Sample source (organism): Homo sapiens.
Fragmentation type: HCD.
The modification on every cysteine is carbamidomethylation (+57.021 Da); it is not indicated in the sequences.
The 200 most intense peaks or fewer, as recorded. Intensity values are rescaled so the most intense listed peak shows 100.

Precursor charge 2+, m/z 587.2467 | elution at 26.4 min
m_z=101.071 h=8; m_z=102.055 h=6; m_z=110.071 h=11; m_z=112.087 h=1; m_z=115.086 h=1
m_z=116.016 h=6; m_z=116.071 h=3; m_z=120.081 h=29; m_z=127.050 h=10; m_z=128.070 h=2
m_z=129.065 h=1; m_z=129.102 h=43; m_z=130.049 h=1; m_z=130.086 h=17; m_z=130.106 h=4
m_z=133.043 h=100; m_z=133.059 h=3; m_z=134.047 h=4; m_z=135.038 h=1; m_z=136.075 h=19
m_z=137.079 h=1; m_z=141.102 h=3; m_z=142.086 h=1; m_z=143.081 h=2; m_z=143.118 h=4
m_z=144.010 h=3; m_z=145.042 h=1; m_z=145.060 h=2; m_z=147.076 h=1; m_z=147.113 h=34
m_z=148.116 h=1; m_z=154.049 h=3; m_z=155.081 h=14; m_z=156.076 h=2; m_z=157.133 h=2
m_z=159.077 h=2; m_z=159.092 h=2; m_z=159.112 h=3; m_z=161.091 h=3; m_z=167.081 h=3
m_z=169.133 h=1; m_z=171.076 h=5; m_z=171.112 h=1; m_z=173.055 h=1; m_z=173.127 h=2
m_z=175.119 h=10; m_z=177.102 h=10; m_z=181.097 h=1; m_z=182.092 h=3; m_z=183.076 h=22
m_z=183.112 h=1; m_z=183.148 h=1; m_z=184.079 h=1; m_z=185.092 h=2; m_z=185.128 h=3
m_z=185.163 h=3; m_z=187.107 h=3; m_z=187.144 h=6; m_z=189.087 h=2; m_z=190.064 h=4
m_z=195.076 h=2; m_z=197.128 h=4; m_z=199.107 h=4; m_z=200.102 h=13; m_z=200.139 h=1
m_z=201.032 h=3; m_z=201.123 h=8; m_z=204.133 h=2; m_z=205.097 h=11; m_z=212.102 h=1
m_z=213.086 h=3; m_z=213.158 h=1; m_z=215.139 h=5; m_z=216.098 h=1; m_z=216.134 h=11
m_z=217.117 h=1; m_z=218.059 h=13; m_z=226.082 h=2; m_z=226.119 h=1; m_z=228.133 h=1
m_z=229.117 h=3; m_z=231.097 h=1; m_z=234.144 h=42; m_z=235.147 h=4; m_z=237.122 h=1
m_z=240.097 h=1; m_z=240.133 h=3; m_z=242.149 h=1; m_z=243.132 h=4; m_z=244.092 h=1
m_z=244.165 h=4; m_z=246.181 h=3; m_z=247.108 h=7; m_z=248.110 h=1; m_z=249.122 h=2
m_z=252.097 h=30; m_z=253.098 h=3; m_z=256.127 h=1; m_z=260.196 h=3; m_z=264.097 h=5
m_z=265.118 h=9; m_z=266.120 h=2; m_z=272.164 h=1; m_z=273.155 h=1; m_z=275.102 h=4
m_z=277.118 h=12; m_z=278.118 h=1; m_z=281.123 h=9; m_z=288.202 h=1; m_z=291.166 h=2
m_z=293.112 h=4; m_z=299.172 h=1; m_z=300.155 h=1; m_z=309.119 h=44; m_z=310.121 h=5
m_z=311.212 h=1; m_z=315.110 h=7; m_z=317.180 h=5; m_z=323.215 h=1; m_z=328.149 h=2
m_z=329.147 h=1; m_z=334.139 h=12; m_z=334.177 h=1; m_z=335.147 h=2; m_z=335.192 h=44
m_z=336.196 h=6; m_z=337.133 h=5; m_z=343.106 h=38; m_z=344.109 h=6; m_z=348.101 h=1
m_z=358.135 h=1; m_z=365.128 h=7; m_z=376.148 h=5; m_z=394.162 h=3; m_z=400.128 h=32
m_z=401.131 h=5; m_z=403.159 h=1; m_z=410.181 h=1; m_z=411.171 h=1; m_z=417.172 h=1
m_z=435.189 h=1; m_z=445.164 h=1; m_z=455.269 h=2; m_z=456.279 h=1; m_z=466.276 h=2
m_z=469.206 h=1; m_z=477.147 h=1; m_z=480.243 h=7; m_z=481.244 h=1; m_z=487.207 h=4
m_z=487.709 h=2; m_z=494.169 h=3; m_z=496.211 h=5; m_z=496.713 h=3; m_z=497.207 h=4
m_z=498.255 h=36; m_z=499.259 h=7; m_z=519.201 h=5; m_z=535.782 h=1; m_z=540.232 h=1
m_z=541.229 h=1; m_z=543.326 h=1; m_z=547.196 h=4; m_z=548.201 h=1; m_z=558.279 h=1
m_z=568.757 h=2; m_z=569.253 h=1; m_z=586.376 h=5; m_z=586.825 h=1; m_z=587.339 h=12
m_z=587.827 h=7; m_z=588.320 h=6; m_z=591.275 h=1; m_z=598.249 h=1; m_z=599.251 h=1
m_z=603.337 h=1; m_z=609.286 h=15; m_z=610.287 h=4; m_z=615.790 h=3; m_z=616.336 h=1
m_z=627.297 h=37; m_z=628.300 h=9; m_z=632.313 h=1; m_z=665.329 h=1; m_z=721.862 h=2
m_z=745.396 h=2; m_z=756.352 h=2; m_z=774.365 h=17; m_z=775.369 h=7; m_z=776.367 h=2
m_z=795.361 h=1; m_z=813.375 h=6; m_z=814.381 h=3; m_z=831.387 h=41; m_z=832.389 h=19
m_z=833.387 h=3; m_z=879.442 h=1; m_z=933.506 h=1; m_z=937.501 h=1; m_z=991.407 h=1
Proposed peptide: (-17.03)-QACGFEYTSK [99%]
Modified residues: cyclisation to pyroglutamate on the N-terminus
Precursor mass error: -1.7 ppm
From protein: Cullin-1 (CUL1, Q13616)
Residues: 494-503
Residues whose order the peaks leave open: Q1-A2
Peak identities: 133.043 -> Imm-C(cam), 335.192 -> y3, 129.102 -> y1-H2O, 234.144 -> y2, 831.387 -> y7, 343.106 -> b3, 627.297 -> y5, 498.255 -> y4, 147.113 -> y1, 400.128 -> b4, 120.081 -> Imm-F, 183.076 -> b2, 832.389 -> y7 13C, 136.075 -> Imm-Y, 130.086 -> y1-NH3, 774.365 -> y6, 609.286 -> y5-H2O, 155.081 -> a2, 218.059 -> internal CG, 277.118 -> internal FE, 334.139 -> internal GFE, 205.097 -> internal GF, 216.134 -> y2-H2O, 177.102 -> internal GF-CO, 628.300 -> y5 13C, 265.118 -> internal YT, 101.071 -> Imm-Q, 365.128 -> internal CGF, 775.369 -> y6 13C, 315.110 -> a3, 480.243 -> y4-H2O, 247.108 -> internal YT-H2O, 499.259 -> y4 13C, 336.196 -> y3 13C, 102.055 -> Imm-E, 344.109 -> b3 13C, 813.375 -> y7-H2O, 519.201 -> a5, 171.076 -> internal TS-H2O, 317.180 -> y3-H2O, 376.148 -> internal EYT-H2O, 401.131 -> b4 13C, 496.211 -> y8^2, 547.196 -> b5, 487.207 -> y8-H2O^2, 610.287 -> y5-H2O 13C, 190.064 -> internal CG-CO, 134.047 -> Imm-C(cam) 13C, 130.106 -> y1-H2O 13C, 235.147 -> y2 13C, 275.102 -> internal EY-H2O, 293.112 -> internal EY, 833.387 -> y7 13C2, 496.713 -> y8^2 13C, 814.381 -> y7-H2O 13C, 161.091 -> internal TS-CO, 494.169 -> internal CGFE, 394.162 -> internal EYT, 756.352 -> y6-H2O, 776.367 -> y6 13C2, 189.087 -> internal TS, 487.709 -> y8-H2O^2 13C, 266.120 -> internal YT 13C, 249.122 -> internal FE-CO, 248.110 -> internal YT-H2O 13C, 148.116 -> y1 13C, 137.079 -> Imm-Y 13C, 184.079 -> b2 13C, 237.122 -> internal YT-CO, 541.229 -> internal FEYT, 481.244 -> y4-H2O 13C, 548.201 -> b5 13C, 217.117 -> y2-NH3, 278.118 -> internal FE 13C